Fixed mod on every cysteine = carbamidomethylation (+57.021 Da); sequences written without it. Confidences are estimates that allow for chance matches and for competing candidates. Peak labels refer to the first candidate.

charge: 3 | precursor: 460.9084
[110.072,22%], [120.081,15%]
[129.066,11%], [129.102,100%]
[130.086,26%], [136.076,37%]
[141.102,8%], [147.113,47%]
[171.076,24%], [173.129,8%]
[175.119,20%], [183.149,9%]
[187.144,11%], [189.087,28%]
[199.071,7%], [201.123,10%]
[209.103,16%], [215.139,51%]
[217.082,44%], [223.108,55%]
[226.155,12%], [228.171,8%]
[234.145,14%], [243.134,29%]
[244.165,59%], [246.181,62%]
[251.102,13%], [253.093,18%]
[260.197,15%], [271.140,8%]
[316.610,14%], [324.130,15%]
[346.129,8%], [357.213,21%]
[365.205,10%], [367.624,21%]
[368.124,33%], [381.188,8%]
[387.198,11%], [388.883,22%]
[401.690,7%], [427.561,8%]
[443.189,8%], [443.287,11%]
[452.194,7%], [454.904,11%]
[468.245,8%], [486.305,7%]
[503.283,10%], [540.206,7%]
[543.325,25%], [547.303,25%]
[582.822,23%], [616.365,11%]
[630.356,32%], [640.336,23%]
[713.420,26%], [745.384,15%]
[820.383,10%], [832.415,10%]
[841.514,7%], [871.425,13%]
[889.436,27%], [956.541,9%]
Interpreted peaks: [(147.113, "y1"), (246.181, "y2"), (503.283, "y4"), (616.365, "y5"), (713.420, "y6"), (357.213, "y6(2+)"), (841.514, "y7"), (956.541, "y8"), (547.303, "y9(2+)"), (365.205, "y9(3+)"), (582.822, "y10(2+)"), (388.883, "y10(3+)"), (640.336, "y11(2+)"), (217.082, "b2"), (540.206, "b5"), (129.102, "y1-H2O"), (130.086, "y1-NH3"), (228.171, "y2-H2O"), (199.071, "b2-H2O"), (189.087, "a2"), (454.904, "p-H2O(3+)"), (324.130, "internal DAH"), (381.188, "internal HDK"), (468.245, "internal PLQE"), (110.072, "immonium H")]
Peptide call: TDAHDKPLQEVK
Assignment confidence: confident, 99%
Modifications: none | Monoisotopic mass: 1379.7045 Da | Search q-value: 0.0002 | Protein match: Peptidyl-prolyl cis-trans isomerase (A0A0F7SHF3) | Position in protein: 139-150 | Precursor neutral mass: 1379.703 Da

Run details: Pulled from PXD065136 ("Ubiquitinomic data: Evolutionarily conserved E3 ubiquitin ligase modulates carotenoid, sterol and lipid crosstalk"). Sample: Phaffia rhodozyma. Experimental condition: strain: CBS 6938; genotype: wild type; material: cells; time: 12 h culture; extract: K-ε-GG ubiquitin remnant peptide enrichment. Digested with trypsin. The measurements used Q Exactive HF-X as the mass spectrometer and HCD for fragmentation.